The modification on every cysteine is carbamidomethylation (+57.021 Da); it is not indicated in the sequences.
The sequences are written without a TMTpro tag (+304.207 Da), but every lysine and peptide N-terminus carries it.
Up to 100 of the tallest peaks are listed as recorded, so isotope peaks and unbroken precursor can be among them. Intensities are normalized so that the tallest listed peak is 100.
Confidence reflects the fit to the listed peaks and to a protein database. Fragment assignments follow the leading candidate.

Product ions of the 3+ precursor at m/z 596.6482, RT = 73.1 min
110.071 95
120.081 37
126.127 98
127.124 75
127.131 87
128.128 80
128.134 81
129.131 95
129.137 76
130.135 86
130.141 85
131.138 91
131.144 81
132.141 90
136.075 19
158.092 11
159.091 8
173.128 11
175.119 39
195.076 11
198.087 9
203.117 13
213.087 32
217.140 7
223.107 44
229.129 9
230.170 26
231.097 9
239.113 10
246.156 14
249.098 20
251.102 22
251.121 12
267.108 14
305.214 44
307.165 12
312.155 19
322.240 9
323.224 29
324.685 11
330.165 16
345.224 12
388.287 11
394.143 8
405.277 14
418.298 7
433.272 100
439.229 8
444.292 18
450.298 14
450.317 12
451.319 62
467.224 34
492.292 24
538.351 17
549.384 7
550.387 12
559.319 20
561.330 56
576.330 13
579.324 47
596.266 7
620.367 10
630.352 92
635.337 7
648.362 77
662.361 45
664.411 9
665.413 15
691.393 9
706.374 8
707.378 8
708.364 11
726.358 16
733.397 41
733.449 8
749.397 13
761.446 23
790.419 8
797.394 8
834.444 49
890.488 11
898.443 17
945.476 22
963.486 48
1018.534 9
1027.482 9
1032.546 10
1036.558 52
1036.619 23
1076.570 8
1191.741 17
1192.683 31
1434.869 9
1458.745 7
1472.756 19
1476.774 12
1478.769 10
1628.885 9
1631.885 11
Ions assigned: 175.12 is y1; 246.16 is y2; 345.22 is y3; 492.29 is y4; 579.32 is y5; 726.36 is y6; 797.39 is y7; 898.44 is y8; 1027.48 is y9; 433.27 is b1; 561.33 is b2; 648.36 is b3; 761.45 is b4; 890.49 is b5; 158.09 is y1-NH3; 229.13 is y2-NH3; 662.36 is y6-CH4SO; 733.40 is y7-CH4SO; 834.44 is y8-CH4SO; 963.49 is y9-CH4SO; 1076.57 is y10-CH4SO; 630.35 is b3-H2O; 1478.77 is b11-CH4SO; 405.28 is a1; 620.37 is a3; 733.45 is a4; 312.16 is int. SLE-H2O; 330.17 is int. SLE; 120.08 is immonium F; 305.21 is intact tag; 126.13 is reporter ion; 127.12 is reporter ion; 127.13 is reporter ion; 128.13 is reporter ion; 128.13 is reporter ion; 129.13 is reporter ion; 129.14 is reporter ion; 130.14 is reporter ion; 130.14 is reporter ion; 131.14 is reporter ion; 131.14 is reporter ion; 132.14 is reporter ion
Proposed peptide: QQSLETAM(ox)SFVAR
Certainty: 99%
Also possible: -
Modifications: oxidation on M8
Precursor error: +1.1 ppm
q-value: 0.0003
Protein: Collagen alpha-3(VI) chain (Col6a3, E9PWQ3)
Position in protein: 2481-2493
Species: Mus musculus

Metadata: The sample was taken from Mus musculus. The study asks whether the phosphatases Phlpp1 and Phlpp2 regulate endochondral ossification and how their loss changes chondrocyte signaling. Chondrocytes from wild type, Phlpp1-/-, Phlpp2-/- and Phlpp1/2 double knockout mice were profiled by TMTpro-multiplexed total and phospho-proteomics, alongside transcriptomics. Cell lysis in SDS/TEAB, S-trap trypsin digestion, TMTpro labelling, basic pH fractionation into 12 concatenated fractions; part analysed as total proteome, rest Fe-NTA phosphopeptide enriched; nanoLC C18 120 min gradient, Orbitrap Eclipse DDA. The sample: material: chondrocytes; extract: total protein (unenriched); fraction: 01. The protease used was trypsin.